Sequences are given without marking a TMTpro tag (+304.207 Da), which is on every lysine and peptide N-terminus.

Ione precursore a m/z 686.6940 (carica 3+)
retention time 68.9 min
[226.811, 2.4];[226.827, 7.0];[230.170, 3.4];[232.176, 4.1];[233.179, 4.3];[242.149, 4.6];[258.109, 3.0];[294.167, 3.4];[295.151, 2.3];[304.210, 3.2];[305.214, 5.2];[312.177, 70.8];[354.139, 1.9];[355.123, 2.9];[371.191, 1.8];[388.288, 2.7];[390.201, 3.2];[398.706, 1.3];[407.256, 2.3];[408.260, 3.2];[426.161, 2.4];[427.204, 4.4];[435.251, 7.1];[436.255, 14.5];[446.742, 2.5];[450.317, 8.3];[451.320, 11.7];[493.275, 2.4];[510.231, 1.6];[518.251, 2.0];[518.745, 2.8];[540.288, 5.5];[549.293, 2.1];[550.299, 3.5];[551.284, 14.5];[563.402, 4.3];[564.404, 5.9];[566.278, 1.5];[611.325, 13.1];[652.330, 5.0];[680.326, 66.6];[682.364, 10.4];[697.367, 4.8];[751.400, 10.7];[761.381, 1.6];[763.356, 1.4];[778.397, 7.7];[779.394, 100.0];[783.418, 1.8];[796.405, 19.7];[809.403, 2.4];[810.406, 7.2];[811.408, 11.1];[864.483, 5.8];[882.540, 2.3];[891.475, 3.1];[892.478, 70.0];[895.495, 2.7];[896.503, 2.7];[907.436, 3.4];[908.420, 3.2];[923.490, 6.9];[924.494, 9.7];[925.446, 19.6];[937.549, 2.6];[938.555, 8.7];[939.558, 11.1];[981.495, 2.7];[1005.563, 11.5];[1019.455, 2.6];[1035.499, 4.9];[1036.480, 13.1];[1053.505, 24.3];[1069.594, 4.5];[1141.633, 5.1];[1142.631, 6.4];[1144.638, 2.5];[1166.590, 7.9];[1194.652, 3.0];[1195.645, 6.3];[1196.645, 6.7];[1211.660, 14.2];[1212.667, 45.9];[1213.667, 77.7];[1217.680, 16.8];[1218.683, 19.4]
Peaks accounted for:
* 312.177 = y2
* 427.204 = y3
* 540.288 = y4
* 611.325 = y5
* 682.364 = y6
* 796.405 = y7
* 398.706 = y7²⁺
* 925.446 = y8
* 1053.505 = y9
* 1166.590 = y10
* 436.255 = b1
* 551.284 = b2
* 680.326 = b3
* 779.394 = b4
* 892.478 = b5
* 1005.563 = b6
* 294.167 = y2-H2O
* 295.151 = y2-NH3
* 778.397 = y7-H2O
* 907.436 = y8-H2O
* 908.420 = y8-NH3
* 1035.499 = y9-H2O
* 1036.480 = y9-NH3
* 518.251 = y9-H2O²⁺
* 518.745 = y9-NH3²⁺
* 761.381 = b4-H2O
* 408.260 = a1
* 652.330 = a3
* 751.400 = a4
* 864.483 = a5
* 242.149 = internal IQ
* 258.109 = internal QE
* 371.191 = internal IQE
* 305.214 = tag ion
What it could be:
1) MDEVLIQENAALDHR (confidence 99%)
Modified residues: only the fixed ones; Elemental formula: C81[13C]7H145N23[15N]2O29S; Theoretical neutral mass: 2057.0536 Da; Precursor mass error: +3.2 ppm; Explained intensity: 58%; Bond coverage: 13 of 14; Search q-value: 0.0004; Neutral mass: 2057.060 Da; Stretches of unproven order: H14-R15

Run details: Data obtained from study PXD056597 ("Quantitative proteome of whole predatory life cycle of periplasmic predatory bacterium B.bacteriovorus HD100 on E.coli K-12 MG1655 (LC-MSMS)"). The sample material stems from Bdellovibrio bacteriovorus HD100. Conditions of this sample: strain: HD100 and K-12 MG1655; material: cell pellet; genotype: wild type; medium: Ca/HEPES buffer. The protein sample was treated with trypsin for digestion. MS instrument: Orbitrap Fusion Lumos.